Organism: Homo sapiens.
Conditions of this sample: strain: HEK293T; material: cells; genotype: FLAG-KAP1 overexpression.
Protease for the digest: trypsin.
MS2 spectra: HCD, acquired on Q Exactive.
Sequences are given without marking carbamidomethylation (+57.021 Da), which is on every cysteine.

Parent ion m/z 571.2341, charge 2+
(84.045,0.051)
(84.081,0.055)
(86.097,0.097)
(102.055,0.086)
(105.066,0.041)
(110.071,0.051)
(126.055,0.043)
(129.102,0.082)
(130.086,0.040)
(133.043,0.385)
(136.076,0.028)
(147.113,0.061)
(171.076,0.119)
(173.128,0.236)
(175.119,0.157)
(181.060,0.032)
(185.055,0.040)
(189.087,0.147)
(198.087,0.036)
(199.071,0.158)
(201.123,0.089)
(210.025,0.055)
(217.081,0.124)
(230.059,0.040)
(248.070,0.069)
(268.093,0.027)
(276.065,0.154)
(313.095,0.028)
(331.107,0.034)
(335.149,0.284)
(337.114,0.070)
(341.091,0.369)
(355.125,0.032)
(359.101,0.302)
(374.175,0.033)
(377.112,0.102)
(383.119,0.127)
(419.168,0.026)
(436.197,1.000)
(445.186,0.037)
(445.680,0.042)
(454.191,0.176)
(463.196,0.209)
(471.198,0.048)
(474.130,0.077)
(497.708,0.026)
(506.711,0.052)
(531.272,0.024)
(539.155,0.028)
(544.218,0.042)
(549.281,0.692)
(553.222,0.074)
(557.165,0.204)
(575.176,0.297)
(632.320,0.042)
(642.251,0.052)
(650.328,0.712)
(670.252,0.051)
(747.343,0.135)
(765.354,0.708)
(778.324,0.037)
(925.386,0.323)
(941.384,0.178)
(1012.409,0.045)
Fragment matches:
y1 175.119
y2 335.149
y3 436.197
y4 549.281
y5 650.328
y6 765.354
y7 925.386
y7^2 463.196
y8 1012.409
y8^2 506.711
b2 217.081
b3 377.112
y3-NH3 419.168
y4-H2O 531.272
y5-H2O 632.320
y6-H2O 747.343
y6-H2O^2 374.175
y7-H2O^2 454.191
y8-H2O^2 497.708
b2-H2O 199.071
b3-H2O 359.101
b4-H2O 474.130
b5-H2O 575.176
a1 102.055
a2 189.087
int. SC-H2O 230.059
int. SC 248.070
int. CD 276.065
immonium E-H2O 84.045
immonium L/I 86.097
immonium C(cam) 133.043
First choice: ESCDTLTCR
Confidence: firm
Mods: only the fixed ones
Elemental formula: C42H72N14O19S2
Calculated monoisotopic mass: 1140.4540 Da
Explained intensity: 73%
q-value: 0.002
Protein's organism: Homo sapiens
Measured neutral mass: 1140.454 Da
Peptide ends: one end was not made by the enzyme